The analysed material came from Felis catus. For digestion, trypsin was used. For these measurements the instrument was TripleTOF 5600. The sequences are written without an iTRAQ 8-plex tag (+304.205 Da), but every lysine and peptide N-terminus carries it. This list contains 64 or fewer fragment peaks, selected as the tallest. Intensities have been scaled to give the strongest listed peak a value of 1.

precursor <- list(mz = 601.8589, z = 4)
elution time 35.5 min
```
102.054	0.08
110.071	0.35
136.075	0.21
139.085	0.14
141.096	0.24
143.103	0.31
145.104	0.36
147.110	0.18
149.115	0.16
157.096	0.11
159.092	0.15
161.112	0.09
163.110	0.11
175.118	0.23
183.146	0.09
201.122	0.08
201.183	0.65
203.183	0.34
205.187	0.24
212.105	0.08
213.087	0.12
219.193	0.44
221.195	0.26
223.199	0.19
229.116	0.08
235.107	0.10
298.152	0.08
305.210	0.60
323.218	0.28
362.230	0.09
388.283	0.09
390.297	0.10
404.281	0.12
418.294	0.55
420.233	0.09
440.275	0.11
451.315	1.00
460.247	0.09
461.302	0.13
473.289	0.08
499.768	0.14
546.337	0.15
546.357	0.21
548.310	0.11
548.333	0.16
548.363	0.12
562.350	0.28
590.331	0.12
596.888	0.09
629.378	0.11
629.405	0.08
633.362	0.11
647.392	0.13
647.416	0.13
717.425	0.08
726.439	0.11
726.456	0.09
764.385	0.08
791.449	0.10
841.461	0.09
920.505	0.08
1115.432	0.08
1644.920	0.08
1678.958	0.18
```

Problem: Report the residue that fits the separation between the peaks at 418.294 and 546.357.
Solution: With a residue mass of 128.059, glutamine (Q) matches the gap of 128.063.

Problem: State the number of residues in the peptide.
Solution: 12 residues long.

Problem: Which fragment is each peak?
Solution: 451.315 (y1); 726.439 (y3); 841.461 (y4); 1644.920 (y8); 418.294 (b1); 546.357 (b2); 647.392 (b3); 596.888 (b5^2); 1678.958 (b9); 562.350 (y2-17); 629.378 (b3-18); 717.425 (b7-17^2); 390.297 (a1); 102.054 (imm(E)); 305.210 (tag ion)

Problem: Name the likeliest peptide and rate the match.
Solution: LQTLKEELDFQK - 99%

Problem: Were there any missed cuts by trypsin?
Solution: Number missed: 1, directly after K5.

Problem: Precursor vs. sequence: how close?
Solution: The computed m/z is 601.8608; the error is therefore -3.2 ppm.